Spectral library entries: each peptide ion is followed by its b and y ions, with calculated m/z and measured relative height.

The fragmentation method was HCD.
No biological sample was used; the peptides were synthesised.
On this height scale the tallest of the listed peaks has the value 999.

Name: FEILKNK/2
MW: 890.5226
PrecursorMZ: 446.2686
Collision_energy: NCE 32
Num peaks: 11
147.113 80 y1
251.671 10 y4²⁺
261.156 549 y2
277.118 999 b2
308.213 80 y5²⁺
372.734 60 y6²⁺
389.251 420 y3
390.202 120 b3
502.335 539 y4
615.419 839 y5
744.461 300 y6

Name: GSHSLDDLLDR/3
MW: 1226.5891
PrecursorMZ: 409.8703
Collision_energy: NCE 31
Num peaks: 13
145.061 20 b2
175.119 480 y1
282.120 100 b3
290.146 410 y2
356.648 30 b7²⁺
369.152 100 b4
403.230 999 y3
482.236 50 b5
516.314 140 y4
597.263 90 b6
631.341 80 y5
712.290 350 b7
825.374 40 b8

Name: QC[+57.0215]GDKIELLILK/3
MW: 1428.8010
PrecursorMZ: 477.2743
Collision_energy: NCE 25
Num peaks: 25
147.113 210 y1
243.686 40 y4²⁺
260.197 210 y2
289.096 70 b2
300.228 50 y5²⁺
351.666 20 b6²⁺
373.281 230 y3
416.187 10 b7²⁺
421.292 70 y7²⁺
461.145 20 b4
472.729 20 b8²⁺
485.339 110 y8²⁺
486.365 340 y4
529.271 80 b9²⁺
542.852 60 y9²⁺
571.363 999 y10²⁺
585.813 30 b10²⁺
589.240 40 b5
599.449 430 y5
642.355 20 b11²⁺
651.378 260 y11²⁺
728.492 440 y6
841.576 80 y7
1057.535 20 b9
1170.619 10 b10

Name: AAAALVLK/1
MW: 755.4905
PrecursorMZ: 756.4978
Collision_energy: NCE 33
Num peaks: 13
143.081 40 b2
147.113 100 y1
214.119 280 b3
260.197 200 y2
285.156 739 b4
359.265 280 y3
398.240 999 b5
472.349 150 y4
497.308 470 b6
543.386 80 y5
610.392 50 b7
614.424 50 y6
685.461 10 y7

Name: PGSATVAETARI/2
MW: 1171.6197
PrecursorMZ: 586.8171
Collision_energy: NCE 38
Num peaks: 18
132.102 50 y1
155.081 729 b2
242.114 859 b3
288.203 50 y2
313.151 270 b4
359.240 80 y3
414.198 100 b5
460.288 320 y4
513.267 30 b6
521.270 40 b11²⁺
584.304 20 b7
589.330 260 y5
660.367 999 y6
759.436 579 y7
860.484 649 y8
931.521 260 y9
1018.553 350 y10
1075.574 739 y11